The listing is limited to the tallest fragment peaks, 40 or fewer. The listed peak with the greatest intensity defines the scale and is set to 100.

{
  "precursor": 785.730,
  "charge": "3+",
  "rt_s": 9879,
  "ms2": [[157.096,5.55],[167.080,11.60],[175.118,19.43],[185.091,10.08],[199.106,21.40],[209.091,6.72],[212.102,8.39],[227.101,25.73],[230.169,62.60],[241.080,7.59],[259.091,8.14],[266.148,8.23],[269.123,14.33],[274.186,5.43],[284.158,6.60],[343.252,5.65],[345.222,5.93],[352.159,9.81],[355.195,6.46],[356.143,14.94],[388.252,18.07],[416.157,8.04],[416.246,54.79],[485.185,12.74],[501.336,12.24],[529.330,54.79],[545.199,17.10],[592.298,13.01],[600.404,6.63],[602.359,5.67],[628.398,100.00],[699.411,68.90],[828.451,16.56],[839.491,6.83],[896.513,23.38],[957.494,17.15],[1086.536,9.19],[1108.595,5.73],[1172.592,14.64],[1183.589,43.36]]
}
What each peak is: 175.12 = y1, 274.19 = y2, 345.22 = y3, 602.36 = y6, 699.41 = y7, 828.45 = y8, 957.49 = y9, 1086.54 = y10, 1183.59 = y11, 592.30 = y11^2, 416.25 = b1, 529.33 = b2, 628.40 = b3, 839.49 = b6, 896.51 = b7, 1172.59 = b9, 1108.60 = b9-CH4SO, 388.25 = a1, 501.34 = a2, 600.40 = a3, 157.10 = int(PS-CO), 167.08 = int(PS-H2O), 185.09 = int(PS), 199.11 = int(EP-CO), 209.09 = int(EP-H2O), 212.10 = int(PGG), 227.10 = int(EP), 241.08 = int(EE-H2O), 259.09 = int(EE), 266.15 = int(PSV-H2O), 269.12 = int(PGGG), 284.16 = int(PSV), 355.20 = int(PSVA), 356.14 = int(EPE), 416.16 = int(PGGGM(+15.99)), 485.19 = int(EPEE), 545.20 = int(PGGGM(+15.99)E), 230.17 = cleaved tag
Assignment: (+229.16)-WIVPGGGM(+15.99)EPEEEPSVAAVR
Posterior probability: 0.99
Molecular formula: C101[13C]4H164N25[15N]O33S
Calculated monoisotopic mass: 2354.1779 Da
Intensity explained: 98%
Bond coverage: 14 of 19
Precursor neutral mass: 2354.168 Da

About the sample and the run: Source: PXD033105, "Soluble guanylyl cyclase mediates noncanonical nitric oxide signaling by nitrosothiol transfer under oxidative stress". Species listed for the study: Mus musculus and Rattus norvegicus. Proteins were subjected to digestion with trypsin. The instrument in this experiment was Q Exactive HF.